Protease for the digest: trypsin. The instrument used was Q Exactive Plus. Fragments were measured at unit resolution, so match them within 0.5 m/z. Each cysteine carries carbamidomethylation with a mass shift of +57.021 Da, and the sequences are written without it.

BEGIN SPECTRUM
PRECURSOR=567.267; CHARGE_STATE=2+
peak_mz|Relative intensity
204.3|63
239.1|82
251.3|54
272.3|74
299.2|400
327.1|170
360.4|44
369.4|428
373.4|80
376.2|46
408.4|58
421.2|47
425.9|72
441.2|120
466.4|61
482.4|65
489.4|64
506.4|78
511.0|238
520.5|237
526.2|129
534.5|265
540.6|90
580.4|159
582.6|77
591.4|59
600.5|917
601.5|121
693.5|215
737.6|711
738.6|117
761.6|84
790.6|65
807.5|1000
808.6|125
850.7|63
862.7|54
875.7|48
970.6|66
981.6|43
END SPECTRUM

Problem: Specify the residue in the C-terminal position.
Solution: Residue: lysine (K).

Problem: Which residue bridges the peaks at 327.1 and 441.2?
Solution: The difference is 114.1, which corresponds to asparagine (N), residue mass 114.0.

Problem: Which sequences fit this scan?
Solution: YYNINFDGK, firm

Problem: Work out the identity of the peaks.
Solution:
| m/z | ion |
|---|---|
| 204.3 | y2 |
| 299.2 | a2 |
| 327.1 | b2 |
| 441.2 | b3 |
| 466.4 | y4 |
| 580.4 | y5 |
| 693.5 | y6 |
| 790.6 | y7-NH3 |
| 807.5 | y7 |
| 808.6 | y7 isotope |

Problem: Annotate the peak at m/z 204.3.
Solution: That's y2 at m/z 204.3, in other words the last 2 residues (GK), charge 1+.